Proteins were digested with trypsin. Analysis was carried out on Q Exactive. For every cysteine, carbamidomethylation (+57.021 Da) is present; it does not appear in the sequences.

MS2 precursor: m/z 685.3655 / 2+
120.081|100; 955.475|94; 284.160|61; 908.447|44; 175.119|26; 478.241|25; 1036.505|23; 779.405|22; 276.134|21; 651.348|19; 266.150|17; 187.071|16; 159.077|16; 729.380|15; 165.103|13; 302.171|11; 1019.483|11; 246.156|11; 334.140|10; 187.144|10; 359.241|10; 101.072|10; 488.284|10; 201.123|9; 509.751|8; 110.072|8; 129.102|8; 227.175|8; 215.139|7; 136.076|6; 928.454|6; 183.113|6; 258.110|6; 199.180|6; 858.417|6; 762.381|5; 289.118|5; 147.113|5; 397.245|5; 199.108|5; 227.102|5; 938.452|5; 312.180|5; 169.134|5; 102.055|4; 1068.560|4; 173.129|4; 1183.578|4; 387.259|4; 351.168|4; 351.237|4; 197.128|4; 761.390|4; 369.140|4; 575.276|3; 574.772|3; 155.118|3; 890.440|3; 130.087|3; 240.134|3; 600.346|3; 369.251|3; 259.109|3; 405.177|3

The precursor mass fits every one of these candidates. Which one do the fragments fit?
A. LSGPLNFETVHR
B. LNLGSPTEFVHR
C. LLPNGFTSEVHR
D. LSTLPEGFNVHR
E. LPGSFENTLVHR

Which one? D, LSTLPEGFNVHR.

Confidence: secure
Ion assignments: 175.119 = y1 +R | 312.180 = y2 +H | 729.380 = y6 | 858.417 = y7 +E | 955.475 = y8 +P | 478.241 = y8²⁺ | 1068.560 = y9 +L | 201.123 = b2 +LS | 302.171 = b3 +T | 938.452 = y8-NH3 | 183.113 = b2-H2O | 284.160 = b3-H2O | 397.245 = b4-H2O | 173.129 = a2 | 187.144 = internal-TL-CO | 197.128 = internal-TL-H2O | 199.108 = internal-PE-CO | 215.139 = internal-TL | 227.102 = internal-PE | 102.055 = immonium E | 110.072 = immonium H | 120.081 = immonium F
Apparently also in the isolation window: DAFQEQYELAR, charge 2, m/z 685.32; its peaks: 187.071 = b2 | 246.156 = y2 | 334.140 = b3 | 359.241 = y3 | 488.284 = y4 | 651.348 = y5 | 779.405 = y6 | 908.447 = y7 | 1036.505 = y8 | 1183.578 = y9